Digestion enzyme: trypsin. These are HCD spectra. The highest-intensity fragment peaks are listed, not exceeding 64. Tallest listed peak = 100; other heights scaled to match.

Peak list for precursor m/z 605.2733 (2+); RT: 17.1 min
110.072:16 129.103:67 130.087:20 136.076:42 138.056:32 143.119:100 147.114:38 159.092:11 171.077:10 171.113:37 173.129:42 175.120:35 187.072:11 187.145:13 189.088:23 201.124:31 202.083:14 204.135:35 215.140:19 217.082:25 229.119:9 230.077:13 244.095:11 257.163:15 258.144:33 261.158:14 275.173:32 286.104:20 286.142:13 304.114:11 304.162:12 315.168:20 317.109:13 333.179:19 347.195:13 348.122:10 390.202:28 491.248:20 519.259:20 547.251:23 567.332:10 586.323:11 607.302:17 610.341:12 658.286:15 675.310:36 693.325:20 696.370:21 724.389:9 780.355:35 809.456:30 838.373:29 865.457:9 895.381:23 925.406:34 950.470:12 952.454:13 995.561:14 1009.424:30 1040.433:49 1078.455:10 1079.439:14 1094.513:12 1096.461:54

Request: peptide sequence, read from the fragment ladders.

From precursor m/z 605.2733 and charge 2+, the neutral mass comes to 1208.532 Da.

y series read C-terminus first; origin at water plus a proton (19.018):
y1 147.114: +128.096 = K
y2 204.135: +57.021 = G
y3 333.179: +129.044 = E
y4 519.259: +186.080 = W
y6 693.325: +174.066 = a gap (could be A + C, or S + S, in either order)
y7 780.355: +87.030 = S
y8 895.381: +115.026 = D
y9 1009.424: +114.043 = N
y10 1096.461: +87.037 = S
Gap from the last y ion to MH+: 113.08 = L/I

The b-ion series, read from the N-terminus, with a start of 1.007 (one proton):
b2 201.124: +200.117 = a gap (could be L/I + S, or T + V, in either order)
b3 315.168: +114.044 = N

From these steps alone: LSNDS[gap 174.066]WEGK. Mass does not tell L from I, so L stands for either.

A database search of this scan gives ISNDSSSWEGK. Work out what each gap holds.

174.066: SS, 174.064 by calculation
The peptide's calculated mass is 1208.531 Da.

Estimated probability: 99%
Annotated peaks:
y1 147.11
y2 204.14
y3 333.18
y4 519.26
y6 693.33
y7 780.36
y8 895.38
y9 1009.42
y10 1096.46
b2 201.12
b3 315.17
y1-H2O 129.10
y1-NH3 130.09
y6-H2O 675.31
y10-H2O 1078.46
y10-NH3 1079.44
a2 173.13
internal-SND 317.11
imm. W 159.09